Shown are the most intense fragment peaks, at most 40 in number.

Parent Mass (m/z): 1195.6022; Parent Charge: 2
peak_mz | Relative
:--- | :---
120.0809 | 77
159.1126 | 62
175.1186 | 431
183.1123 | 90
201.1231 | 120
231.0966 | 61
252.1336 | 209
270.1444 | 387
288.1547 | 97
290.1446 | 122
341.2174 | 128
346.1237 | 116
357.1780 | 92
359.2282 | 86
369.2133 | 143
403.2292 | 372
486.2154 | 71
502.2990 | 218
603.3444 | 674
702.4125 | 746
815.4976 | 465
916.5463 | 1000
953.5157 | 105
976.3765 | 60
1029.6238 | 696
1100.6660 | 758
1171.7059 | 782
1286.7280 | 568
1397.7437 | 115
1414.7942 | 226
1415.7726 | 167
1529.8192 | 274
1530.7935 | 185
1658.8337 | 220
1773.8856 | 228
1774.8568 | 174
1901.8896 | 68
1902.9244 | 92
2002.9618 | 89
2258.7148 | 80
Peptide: LSSVTEDEDQDAALTIVTVLDR (confidence 99%)
Mods: none
Mass error: +1.6 ppm
Share of listed intensity explained: 81%
Species: Mus musculus
Observed mass: 2389.190 Da
Assigned peaks:
916.55  y8
1171.71  y11
1100.67  y10
702.41  y6
1029.62  y9
603.34  y5
1286.73  y12
815.50  y7
175.12  y1
270.14  b3-H2O
403.23  y3
1529.82  y14
1773.89  y16
1414.79  y13
502.30  y4
369.21  b4-H2O
290.14  y2
201.12  b2
346.12  internal-TED
288.15  b3
1902.92  y17
183.11  b2-H2O
231.10  internal-TE

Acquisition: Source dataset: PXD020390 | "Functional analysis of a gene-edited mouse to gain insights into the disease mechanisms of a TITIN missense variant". organism=Mus musculus. The sample: material: heart. The protein sample was treated with trypsin for digestion. The measurements were made on Q Exactive.